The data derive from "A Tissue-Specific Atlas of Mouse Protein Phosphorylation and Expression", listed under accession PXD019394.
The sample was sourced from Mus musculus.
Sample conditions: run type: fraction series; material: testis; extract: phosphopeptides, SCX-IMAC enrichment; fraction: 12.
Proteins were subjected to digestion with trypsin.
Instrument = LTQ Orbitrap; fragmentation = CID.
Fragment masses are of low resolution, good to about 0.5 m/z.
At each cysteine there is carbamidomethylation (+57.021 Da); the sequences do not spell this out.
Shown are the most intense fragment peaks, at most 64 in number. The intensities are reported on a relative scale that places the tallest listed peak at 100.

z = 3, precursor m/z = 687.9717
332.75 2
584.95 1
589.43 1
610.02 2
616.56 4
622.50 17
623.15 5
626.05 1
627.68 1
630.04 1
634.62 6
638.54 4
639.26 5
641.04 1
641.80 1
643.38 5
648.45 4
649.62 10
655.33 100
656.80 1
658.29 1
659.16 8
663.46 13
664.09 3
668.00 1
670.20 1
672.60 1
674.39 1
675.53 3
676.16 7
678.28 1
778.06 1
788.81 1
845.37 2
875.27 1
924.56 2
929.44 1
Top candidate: RETVVESQSSQS[+79.9663]PS[+79.9663]PKR (confidence 50%); alternatively RETVVESQS[+79.9663]SQSPS[+79.9663]PKR (confidence 15%); alternatively RETVVESQSS[+79.9663]QSPS[+79.9663]PKR (confidence 15%)
Neutral mass: 2060.893 Da
What each peak is under the best match: 616.56: b11^2, 622.50: y10-H2O^2, 655.33: precursor-H3PO4^3, 664.09: y5